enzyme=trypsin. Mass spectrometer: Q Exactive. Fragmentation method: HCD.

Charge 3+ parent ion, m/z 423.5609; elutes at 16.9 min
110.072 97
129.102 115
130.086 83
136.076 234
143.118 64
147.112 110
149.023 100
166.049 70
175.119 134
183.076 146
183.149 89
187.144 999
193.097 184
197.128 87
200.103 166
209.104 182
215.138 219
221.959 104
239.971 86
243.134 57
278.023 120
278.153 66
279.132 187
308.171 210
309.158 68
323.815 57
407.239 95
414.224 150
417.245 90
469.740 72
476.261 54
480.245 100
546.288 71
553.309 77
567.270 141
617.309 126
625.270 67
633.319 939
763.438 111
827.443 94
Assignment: AQIEPLHSM[Oxidation]VK
Posterior probability: 99%
Modifications: oxidation on M9; Calculated mass: 1267.6595 Da; Intensity explained: 23%; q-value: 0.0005
Annotated peaks: 110.072 is immonium H, 129.102 is y1-H2O, 130.086 is y1-NH3, 147.112 is y1, 183.076 is b2-NH3, 200.103 is b2, 309.158 is y5^2, 414.224 is y7^2, 469.740 is y8-H2O^2, 480.245 is y4, 553.309 is y5-CH4SO, 617.309 is y5, 827.443 is y7